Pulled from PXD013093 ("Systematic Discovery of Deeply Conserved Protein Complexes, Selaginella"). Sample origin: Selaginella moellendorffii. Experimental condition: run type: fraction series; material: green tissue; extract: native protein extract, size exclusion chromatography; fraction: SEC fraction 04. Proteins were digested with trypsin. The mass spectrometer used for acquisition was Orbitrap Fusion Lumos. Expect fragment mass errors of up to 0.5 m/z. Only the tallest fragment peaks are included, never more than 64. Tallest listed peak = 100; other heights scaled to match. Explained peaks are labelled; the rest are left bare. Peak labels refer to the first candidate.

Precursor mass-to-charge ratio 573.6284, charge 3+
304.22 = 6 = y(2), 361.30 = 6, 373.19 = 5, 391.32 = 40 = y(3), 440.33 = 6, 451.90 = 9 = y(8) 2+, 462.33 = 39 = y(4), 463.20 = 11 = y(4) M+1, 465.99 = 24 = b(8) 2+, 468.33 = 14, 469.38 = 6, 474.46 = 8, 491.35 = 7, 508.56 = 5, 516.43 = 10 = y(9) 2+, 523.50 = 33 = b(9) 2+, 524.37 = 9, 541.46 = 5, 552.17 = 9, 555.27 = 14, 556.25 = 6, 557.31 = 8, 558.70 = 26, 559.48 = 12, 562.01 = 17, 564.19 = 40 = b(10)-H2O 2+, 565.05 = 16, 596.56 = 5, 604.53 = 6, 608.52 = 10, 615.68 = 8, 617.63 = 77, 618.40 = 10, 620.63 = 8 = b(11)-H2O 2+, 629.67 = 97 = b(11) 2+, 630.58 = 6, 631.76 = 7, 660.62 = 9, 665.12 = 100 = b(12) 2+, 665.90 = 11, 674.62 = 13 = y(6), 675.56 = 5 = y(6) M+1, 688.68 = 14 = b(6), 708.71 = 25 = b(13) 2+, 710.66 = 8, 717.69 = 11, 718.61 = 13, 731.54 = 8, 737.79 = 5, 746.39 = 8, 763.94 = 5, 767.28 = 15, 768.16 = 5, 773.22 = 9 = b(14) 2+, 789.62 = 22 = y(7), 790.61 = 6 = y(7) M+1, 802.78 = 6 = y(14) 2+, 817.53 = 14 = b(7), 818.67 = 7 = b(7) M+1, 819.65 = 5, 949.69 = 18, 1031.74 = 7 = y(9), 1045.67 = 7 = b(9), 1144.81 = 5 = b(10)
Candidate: DRYPGVEIDVIASER (high)
Theoretical neutral mass: 1717.8635 Da
Bond coverage: 10 of 14
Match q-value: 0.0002
Measured neutral mass: 1717.863 Da
Order not shown by the fragments: R2-V6